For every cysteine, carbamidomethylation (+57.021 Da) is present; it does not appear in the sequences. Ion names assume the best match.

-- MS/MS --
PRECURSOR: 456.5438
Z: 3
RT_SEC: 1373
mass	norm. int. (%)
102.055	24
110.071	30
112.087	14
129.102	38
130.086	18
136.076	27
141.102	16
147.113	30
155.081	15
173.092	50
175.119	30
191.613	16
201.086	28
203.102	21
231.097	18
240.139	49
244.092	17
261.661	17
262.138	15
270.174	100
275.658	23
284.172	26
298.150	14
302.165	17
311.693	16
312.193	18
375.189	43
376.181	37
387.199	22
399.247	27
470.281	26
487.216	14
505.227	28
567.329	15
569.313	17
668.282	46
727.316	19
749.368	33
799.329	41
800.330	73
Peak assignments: y1 +R at 175.119 | y3 +PD at 387.199 | y5++ +HA at 298.150 | y7 +PG at 749.368 | y7++ at 375.189 | b2 +AE at 201.086 | a2 at 173.092 | immonium E at 102.055 | immonium H at 110.071 | immonium R-NH3 at 112.087
Putative peptide: AETETSPGHAPDR
Reliability: 90%
Also possible: none close
Elemental formula: C55H86N18O23
Theoretical neutral mass: 1366.6113 Da
Precursor mass error: -1.3 ppm
Share of listed intensity explained: 26%
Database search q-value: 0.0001
Protein: Transmembrane protein 51 (Tmem51, Q99LG1)
Taxon: Mus musculus
Stretches of unproven order: A1-E2, T3-S6, P7-G8, H9-A10, P11-D12
Likely co-fragmented peptide: RKNPAMYENDK, 3+, precursor 455.89. Ions: y1 at 147.113 | y2 at 262.138 | y3 at 376.181 | b3 at 399.247 | y4 at 505.227 | y6 at 799.329

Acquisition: This sample is of Mus musculus origin. Digestion: trypsin.